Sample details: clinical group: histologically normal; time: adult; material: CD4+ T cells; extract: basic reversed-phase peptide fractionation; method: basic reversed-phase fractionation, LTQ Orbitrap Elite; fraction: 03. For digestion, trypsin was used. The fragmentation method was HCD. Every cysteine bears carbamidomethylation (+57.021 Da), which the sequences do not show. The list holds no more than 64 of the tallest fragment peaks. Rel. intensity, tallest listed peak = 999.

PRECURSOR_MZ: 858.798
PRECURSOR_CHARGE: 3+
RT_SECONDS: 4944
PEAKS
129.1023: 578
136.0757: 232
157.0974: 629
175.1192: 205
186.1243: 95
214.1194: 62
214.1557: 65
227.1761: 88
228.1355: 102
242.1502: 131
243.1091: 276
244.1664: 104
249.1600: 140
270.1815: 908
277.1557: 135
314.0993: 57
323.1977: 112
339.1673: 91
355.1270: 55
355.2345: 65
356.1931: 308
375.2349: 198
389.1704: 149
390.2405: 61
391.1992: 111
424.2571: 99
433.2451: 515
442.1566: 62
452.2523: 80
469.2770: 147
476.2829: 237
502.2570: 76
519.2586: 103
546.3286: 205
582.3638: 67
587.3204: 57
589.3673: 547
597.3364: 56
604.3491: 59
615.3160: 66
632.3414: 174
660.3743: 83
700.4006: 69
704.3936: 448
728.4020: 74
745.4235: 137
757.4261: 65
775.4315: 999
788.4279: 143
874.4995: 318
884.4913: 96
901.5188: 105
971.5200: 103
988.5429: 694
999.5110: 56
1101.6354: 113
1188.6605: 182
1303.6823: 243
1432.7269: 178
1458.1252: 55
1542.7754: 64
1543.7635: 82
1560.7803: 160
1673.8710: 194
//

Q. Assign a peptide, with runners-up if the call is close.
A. [+43.0058]-IIYLNQLLQEDSLNVADLTSLR
Confidence: high, 99%

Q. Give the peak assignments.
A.
ion	m/z
a1	129.1023
imm Y	136.0757
b1	157.0974
y1	175.1192
internal NV-CO	186.1243
internal NV	214.1194
internal QL-CO	214.1557
internal LL	227.1761
internal LN	228.1355
internal QL	242.1502
internal NQ	243.1091
internal IY-CO	249.1600
b2	270.1815
internal IY	277.1557
internal QLL	355.2345
internal LNQ	356.1931
y3	375.2349
internal IYL	390.2405
internal YLN	391.1992
b3	433.2451
internal LNQL	469.2770
y4	476.2829
internal YLNQ	519.2586
b4	546.3286
y5	589.3673
b5	660.3743
y6	704.3936
y7-H2O	757.4261
y7	775.4315
b6	788.4279
y8	874.4995
b7-NH3	884.4913
b7	901.5188
y9-NH3	971.5200
y9	988.5429
y10	1101.6354
y11	1188.6605
y12	1303.6823
y13	1432.7269
y14-H2O	1542.7754
y14-NH3	1543.7635
y14	1560.7803
y15	1673.8710

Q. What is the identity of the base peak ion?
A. The peak at m/z 775.4315 belongs to y7, i.e. the last 7 residues (ADLTSLR), charge 1+.

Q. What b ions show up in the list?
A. b1, b2, b3, b4, b5, b6 and b7.

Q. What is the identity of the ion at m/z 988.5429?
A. The annotation at m/z 988.5429 is y9, which stands for the last 9 residues (NVADLTSLR), charge 1+.